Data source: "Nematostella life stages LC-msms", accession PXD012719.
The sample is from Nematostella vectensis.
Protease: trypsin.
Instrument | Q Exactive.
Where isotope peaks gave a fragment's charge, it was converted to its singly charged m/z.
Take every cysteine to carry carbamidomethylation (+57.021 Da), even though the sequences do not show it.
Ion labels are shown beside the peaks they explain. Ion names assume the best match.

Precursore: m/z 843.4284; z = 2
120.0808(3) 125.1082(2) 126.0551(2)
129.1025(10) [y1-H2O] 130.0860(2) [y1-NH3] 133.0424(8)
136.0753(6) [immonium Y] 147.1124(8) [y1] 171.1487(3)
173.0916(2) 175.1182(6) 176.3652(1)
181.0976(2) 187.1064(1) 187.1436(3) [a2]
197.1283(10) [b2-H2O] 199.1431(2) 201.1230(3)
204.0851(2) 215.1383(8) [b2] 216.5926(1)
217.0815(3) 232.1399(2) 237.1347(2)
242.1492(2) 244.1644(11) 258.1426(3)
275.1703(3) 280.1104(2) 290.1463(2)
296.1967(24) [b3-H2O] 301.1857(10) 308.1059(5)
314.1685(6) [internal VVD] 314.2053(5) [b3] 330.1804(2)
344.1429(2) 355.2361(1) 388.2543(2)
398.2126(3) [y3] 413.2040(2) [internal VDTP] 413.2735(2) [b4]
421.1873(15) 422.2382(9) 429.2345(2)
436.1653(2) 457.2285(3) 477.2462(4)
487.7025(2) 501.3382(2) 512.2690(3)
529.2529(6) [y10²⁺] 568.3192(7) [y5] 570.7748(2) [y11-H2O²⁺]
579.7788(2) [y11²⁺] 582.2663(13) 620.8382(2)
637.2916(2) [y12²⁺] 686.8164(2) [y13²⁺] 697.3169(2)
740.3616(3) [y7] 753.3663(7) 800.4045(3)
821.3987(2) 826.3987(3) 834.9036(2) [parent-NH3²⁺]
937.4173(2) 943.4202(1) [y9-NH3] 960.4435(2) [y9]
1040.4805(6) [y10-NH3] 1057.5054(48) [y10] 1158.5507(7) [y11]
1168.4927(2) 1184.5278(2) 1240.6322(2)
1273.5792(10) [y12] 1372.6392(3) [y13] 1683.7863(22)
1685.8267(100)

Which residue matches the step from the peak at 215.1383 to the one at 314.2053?
Difference 99.0670, in line with valine (V) (residue mass 99.0684).

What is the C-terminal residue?
Lysine, symbol K.

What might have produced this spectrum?
1) LTVVDTPGYGDGINHK | 0.99

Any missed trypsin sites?
No missed cleavages.

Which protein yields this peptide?
Septin-type G domain-containing protein (NEMVEDRAFT_v1g130720, A7ST61), residues 84 to 99.